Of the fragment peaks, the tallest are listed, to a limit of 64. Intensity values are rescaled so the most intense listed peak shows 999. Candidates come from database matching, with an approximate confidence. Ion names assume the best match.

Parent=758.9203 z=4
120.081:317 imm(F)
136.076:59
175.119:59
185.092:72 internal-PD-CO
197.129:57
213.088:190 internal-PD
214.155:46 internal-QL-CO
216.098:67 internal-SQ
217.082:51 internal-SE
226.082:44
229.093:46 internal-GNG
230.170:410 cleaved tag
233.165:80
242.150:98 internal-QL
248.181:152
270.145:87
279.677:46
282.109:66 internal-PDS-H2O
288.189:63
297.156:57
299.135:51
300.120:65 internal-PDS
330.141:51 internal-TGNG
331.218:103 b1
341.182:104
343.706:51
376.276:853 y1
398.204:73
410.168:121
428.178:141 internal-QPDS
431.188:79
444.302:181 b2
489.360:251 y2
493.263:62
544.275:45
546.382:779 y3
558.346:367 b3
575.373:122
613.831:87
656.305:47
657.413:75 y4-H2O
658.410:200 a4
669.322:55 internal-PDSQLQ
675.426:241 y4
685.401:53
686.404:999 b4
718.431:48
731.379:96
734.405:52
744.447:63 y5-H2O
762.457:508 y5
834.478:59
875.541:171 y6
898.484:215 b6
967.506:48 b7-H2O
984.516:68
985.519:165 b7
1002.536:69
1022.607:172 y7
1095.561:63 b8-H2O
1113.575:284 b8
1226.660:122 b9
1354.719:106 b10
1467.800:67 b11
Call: [TMT6plex]-TLNQPDSQLQLTTGNGLFLSEGLK[TMT6plex] (0.99)
PTMs: a TMT 6/10/11-plex tag on the N-terminus and a TMT 6/10/11-plex tag on K24
Mass error: -2.5 ppm
Bond coverage: 17 of 23
Source protein: Alpha-1-antitrypsin (SERPINA1, P01009)
Protein positions: 126-149
Protein's organism: Homo sapiens
Residues the ladder does not order: P5-D6, T12-L17

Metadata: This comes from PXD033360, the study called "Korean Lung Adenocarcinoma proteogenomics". The sample originates from Homo sapiens. Conditions of this sample: material: lung tissue; clinical group: never-smoker lung adenocarcinoma without EGFR or ALK alteration; extract: tryptic peptides, high-pH reversed-phase fraction, global proteome; fraction: 5. Cleaved with trypsin. The peptide ions were fragmented by HCD; the mass spectrometer was Q Exactive.